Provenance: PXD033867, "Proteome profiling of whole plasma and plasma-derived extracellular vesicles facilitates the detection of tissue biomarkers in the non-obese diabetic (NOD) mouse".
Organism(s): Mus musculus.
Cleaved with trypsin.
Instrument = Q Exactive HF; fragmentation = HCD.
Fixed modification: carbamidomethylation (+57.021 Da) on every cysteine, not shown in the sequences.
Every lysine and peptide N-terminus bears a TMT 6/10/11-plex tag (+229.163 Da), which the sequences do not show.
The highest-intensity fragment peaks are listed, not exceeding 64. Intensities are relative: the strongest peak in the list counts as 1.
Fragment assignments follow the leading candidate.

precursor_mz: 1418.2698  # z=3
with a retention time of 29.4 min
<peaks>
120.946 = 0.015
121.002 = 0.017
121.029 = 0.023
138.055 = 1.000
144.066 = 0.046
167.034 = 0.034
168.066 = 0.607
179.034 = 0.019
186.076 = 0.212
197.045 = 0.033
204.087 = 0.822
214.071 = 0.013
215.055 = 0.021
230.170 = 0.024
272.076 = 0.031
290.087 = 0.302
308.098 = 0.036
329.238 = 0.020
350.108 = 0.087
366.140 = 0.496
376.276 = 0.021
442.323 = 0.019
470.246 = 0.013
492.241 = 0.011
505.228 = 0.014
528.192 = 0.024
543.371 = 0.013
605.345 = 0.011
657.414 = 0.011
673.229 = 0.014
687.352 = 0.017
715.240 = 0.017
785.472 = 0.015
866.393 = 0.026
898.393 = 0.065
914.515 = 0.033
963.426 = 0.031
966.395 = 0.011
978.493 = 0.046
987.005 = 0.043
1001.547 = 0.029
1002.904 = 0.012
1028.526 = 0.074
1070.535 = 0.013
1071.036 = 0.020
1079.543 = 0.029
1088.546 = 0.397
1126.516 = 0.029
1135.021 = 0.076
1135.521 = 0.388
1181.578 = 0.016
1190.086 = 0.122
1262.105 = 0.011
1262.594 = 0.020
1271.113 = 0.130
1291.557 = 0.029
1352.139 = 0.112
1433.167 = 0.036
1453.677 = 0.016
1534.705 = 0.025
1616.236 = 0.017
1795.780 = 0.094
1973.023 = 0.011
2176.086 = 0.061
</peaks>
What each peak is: y4 (470.246); b1 +V (329.238); b2 +L (442.323); b3 +T (543.371); b4 +N (657.414); b5 +Q (785.472); b6 +E (914.515); b7 +S (1001.547); HexNAc fragment (138.055); HexNAc fragment (144.066); HexNAc-2H2O (168.066); HexNAc-H2O (186.076); HexNAc (204.087); NeuGc-H2O (290.087); NeuGc (308.098); HexHexNAc (366.140); Hex2HexNAc (528.192); Y0 2+ (987.005); Y1 2+ (1088.546); Y2 2+ (1190.086); Y3 2+ (1271.113); Y4 2+ (1352.139); Y5 2+ (1433.167); Y1 (2176.086); intact tag (230.170)
Candidate peptides:
1) VLTNQESPYQN(+2277.79)HTGR with an M+2 precursor [0.90]
PTMs: an N-glycan of composition HexNAc5Hex4NeuGc2 on N11 | Theoretical neutral mass: 4249.7854 Da | Backbone bonds with an ion: 8 of 14 | Taxon: Mus musculus | Neutral mass: 4251.788 Da (M+2 peak) | Stretches of unproven order: P8-N11, H12-R15